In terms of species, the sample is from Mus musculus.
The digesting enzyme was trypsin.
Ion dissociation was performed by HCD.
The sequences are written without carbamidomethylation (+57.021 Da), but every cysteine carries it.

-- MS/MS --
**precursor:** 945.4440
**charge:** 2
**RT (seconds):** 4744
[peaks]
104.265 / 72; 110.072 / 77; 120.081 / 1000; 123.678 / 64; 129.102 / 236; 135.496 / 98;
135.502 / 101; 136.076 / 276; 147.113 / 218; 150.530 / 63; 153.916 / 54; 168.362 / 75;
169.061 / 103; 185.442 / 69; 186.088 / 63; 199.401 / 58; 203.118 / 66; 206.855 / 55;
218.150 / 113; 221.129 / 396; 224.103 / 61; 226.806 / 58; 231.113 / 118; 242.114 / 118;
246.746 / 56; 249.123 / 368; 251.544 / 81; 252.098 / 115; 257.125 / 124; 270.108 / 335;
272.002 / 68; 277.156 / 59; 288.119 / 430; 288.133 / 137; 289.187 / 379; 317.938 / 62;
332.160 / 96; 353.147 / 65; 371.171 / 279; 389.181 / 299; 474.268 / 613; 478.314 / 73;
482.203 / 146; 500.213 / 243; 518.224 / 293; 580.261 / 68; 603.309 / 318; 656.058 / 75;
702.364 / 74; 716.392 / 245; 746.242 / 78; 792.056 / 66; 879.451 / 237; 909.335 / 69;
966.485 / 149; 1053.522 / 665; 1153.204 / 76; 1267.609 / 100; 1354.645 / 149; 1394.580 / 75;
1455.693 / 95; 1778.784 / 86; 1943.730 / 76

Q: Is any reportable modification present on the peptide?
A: No, none to report.

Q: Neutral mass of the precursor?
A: 1888.873 Da, calculated as (m/z − 1.00728) × 2.

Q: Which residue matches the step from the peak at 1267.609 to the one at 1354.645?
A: The match is serine (S): gap 87.036, residue mass 87.032.

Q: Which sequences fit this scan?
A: EGTFTSDVSSYLEGQAAK [near certain]

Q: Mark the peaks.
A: immonium F (120.081) | y1-H2O (129.102) | immonium Y (136.076) | y1 (147.113) | b2-H2O (169.061) | int GQ (186.088) | y2 (218.150) | int TF-CO (221.129) | int TF-H2O (231.113) | int TF (249.123) | int GQA (257.125) | b3-H2O (270.108) | int YL (277.156) | b3 (288.119) | y3 (289.187) | y5 (474.268) | b5-H2O (518.224) | y6 (603.309) | y7 (716.392) | y8 (879.451) | y9 (966.485) | y10 (1053.522) | y12 (1267.609) | y13 (1354.645) | y14 (1455.693)